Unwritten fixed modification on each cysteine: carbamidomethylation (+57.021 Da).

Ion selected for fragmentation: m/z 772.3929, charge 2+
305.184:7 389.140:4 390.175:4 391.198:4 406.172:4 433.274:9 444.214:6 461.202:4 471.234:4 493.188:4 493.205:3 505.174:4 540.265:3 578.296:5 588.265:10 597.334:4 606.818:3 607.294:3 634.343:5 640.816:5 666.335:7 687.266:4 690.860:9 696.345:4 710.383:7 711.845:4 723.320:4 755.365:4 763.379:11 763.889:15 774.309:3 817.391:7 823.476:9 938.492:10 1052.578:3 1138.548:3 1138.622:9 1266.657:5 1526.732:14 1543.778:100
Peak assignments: 305.18 is y3, 389.14 is b3-NH3, 391.20 is int LNY, 406.17 is b3, 433.27 is y4, 493.21 is b4, 690.86 is y12++, 710.38 is y6, 763.38 is precursor-H2O++, 763.89 is precursor-NH3++, 823.48 is y7, 938.49 is y8, 1138.62 is y10, 1266.66 is y11, 1543.78 is precursor
Hits:
#1 YNQSLDLNYKTGK (99%)
Calculated mass: 1542.7678 Da
Error: +2.2 ppm
Intensity explained: 63%
Measured neutral mass: 1542.771 Da
Order not fixed by the main ion series: N8-Y9, T11-K13

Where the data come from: Sample source (organism): Flavobacterium johnsoniae. Conditions of this sample: medium: CYE medium. The enzyme used for digestion was trypsin. MS/MS acquired on timsTOF Pro.